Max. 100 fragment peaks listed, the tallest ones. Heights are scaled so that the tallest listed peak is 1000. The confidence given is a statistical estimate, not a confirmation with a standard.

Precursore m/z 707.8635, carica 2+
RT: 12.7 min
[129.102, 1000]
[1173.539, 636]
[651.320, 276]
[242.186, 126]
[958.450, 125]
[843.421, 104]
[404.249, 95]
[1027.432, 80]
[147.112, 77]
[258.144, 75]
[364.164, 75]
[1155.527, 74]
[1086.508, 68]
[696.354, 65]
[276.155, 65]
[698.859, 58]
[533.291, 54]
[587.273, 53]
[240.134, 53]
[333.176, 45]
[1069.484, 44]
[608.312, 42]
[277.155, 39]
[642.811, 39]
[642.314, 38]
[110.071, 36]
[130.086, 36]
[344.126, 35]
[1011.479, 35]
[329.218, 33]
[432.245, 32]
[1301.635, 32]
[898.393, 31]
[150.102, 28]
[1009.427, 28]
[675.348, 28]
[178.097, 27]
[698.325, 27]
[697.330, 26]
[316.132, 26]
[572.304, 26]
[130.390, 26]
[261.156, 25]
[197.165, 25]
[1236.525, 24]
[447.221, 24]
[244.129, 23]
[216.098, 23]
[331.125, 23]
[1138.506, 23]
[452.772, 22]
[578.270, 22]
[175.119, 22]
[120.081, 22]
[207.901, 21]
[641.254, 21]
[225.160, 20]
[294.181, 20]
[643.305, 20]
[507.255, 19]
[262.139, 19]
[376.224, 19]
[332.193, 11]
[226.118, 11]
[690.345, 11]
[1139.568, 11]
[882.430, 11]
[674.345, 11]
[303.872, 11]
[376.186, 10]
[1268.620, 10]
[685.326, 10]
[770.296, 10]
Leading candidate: IKSQDFYEKEK
Assignment confidence: 0.99
Mods: none; Precursor error: -1.1 ppm; Matched intensity: 75%; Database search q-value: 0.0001; Protein match: NADH dehydrogenase [ubiquinone] 1 alpha subcomplex assembly factor 2 (NDUFAF2, Q8N183); Position in protein: 100-110; Organism: Homo sapiens; Precursor neutral mass: 1413.712 Da; Order not fixed by the main ion series: none
Assignments:
  129.102 y_1-H2O
  1173.539 y_9
  651.320 y_10²⁺
  242.186 b_2
  958.450 y_7
  843.421 y_6
  404.249 y_3
  147.112 y_1
  258.144 y_2-H2O
  1155.527 y_9-H2O
  1086.508 y_8
  696.354 y_5
  276.155 y_2
  698.859 parent-H2O²⁺
  533.291 y_4
  587.273 y_9²⁺
  1069.484 y_8-NH3
  642.811 y_10-NH3²⁺
  642.314 y_10-H2O²⁺
  130.086 y_1-NH3
  1011.479 b_8
  329.218 b_3
  1301.635 y_10
  572.304 b_5
  216.098 int(SQ)
  331.125 int(SQD)
  578.270 y_9-H2O²⁺
  120.081 immonium F
  225.160 b_2-NH3
  1139.568 b_9
  882.430 b_7
  1268.620 b_10

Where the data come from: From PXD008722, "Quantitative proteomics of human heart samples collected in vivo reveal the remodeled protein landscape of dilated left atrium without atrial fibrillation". This sample is of Homo sapiens origin. Protein cleavage by trypsin. Fragmentation was carried out by HCD, with Q Exactive as the instrument.